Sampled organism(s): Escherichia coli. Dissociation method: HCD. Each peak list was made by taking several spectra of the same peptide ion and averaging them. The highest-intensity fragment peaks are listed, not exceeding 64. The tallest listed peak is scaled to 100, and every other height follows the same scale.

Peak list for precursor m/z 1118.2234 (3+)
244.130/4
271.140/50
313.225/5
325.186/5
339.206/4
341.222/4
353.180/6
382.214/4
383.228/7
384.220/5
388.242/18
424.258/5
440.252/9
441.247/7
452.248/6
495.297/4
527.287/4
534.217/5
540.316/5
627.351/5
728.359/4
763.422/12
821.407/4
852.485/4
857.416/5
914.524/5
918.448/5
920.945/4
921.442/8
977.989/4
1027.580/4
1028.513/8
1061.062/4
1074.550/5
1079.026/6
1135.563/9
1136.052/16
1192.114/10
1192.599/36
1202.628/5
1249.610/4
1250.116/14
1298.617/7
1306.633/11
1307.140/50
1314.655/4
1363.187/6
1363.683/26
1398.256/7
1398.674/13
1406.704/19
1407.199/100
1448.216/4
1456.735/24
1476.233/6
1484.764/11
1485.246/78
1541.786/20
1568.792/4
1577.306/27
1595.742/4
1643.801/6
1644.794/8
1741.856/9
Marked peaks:
  388.242 y3
  763.422 y6
  382.214 y6 2+
  1456.735 y13
  857.416 y15 2+
  921.442 y17 2+
  977.989 y18 2+
  1028.513 y19 2+
  1079.026 y20 2+
  1136.052 y21 2+
  1192.599 y22 2+
  1250.116 y23 2+
  1307.140 y24 2+
  1363.683 y25 2+
  1407.199 y26 2+
  1485.246 y28 2+
  1541.786 y29 2+
  1577.306 y30 2+
  271.140 b3
  384.220 b4
  441.247 b5
  540.316 b6
  627.351 b7
  1074.550 y9-H2O
  1298.617 y24-NH3 2+
  1398.674 y26-NH3 2+
  1448.216 y27-NH3 2+
  1476.233 y28-H2O 2+
  244.130 int(GVS)
  341.222 int(ALGV)
Top candidate: AQALGVSINDINTTLGAAWGGSYVN(deam)DFIDRGR - medium; alternatively AQALGVSINDIN(deam)TTLGAAWGGSYVNDFIDRGR - very low
Too few site-determining ions to place the modification firmly.
Protein: Multidrug efflux pump subunit AcrB (acrB, P31224); Residues: 736-767; Protein's organism: Escherichia coli